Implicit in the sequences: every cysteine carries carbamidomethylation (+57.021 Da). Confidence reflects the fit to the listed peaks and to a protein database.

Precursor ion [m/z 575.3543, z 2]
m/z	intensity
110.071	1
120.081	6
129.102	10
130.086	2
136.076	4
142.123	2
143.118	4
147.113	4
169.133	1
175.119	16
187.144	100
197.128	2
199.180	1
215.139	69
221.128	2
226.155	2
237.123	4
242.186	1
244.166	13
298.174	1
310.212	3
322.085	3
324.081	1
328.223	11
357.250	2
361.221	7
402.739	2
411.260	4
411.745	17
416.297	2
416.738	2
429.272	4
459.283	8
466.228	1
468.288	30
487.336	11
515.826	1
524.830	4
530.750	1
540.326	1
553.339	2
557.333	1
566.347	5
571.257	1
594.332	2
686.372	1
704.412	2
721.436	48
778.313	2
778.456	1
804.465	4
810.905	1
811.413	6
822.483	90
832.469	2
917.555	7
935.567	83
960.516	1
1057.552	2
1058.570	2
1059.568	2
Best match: TLLTFSALKR, secure, 99%
Modifications: none | Chemical formula: C53H92N14O14 | Matched intensity: 86% | Source protein: Disintegrin and metalloproteinase domain-containing protein 17 (ADAM17, P78536) | Residues: 68-77 | Species: Homo sapiens | Measured neutral mass: 1148.694 Da
Assignments:
120.081 → immonium F
175.119 → y1+
187.144 → a2+
197.128 → b2-H2O+
215.139 → b2+
242.186 → int(LK)
310.212 → b3-H2O+
328.223 → b3+
361.221 → y6++
402.739 → y7-H2O++
411.260 → b4-H2O+
411.745 → y7++
416.297 → y3+
429.272 → b4+
459.283 → y8-H2O++
468.288 → y8++
487.336 → y4+
515.826 → y9-H2O++
524.830 → y9++
566.347 → parent-H2O++
704.412 → y6-NH3+
721.436 → y6+
804.465 → y7-H2O+
822.483 → y7+
917.555 → y8-H2O+
935.567 → y8+

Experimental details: Sample species: Homo sapiens. Fragmentation method: HCD.